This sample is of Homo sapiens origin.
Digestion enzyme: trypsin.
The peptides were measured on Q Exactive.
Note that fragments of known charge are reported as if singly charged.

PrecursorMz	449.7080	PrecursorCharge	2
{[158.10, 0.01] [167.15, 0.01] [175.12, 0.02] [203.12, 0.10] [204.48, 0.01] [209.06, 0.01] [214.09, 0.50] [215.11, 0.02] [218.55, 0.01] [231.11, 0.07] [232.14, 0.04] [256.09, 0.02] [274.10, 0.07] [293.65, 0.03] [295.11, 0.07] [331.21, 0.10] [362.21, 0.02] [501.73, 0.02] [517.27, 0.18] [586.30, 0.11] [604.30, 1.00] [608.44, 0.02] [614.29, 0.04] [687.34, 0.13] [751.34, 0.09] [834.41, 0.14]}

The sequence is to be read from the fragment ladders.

The precursor ion at m/z 449.7080 carries charge 2+, so its neutral mass is 897.401 Da.

y-ion ladder, read starting at the C-terminus, from H2O plus a proton (19.018):
y1 175.12: +156.10 = R
y2 232.14: +57.02 = G
y3 331.21: +99.07 = V
y? 517.27: +186.06 = a gap, perhaps W, or A + D, or E + G
y? 604.30: +87.03 = S
y? 751.34: +147.04 = M(+15.99)
Last y ion to MH+: 147.07 = F

These steps get as far as FM[Oxidation]S<186.06>VGR, leaving the gaps open.

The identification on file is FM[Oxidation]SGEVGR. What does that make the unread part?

186.06: GE, 186.064 by calculation
Its calculated mass is 897.401 Da, and the precursor gives 897.401.

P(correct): 0.99
Assigned peaks: 175.12 is y1 | 232.14 is y2 | 331.21 is y3 | 517.27 is y5 | 604.30 is y6 | 751.34 is y7 | 295.11 is b2 | 215.11 is y2-NH3 | 586.30 is y6-H2O | 293.65 is y6-H2O^2 | 687.34 is y7-CH4SO | 231.11 is b2-CH4SO | 256.09 is int. SGE-H2O | 274.10 is int. SGE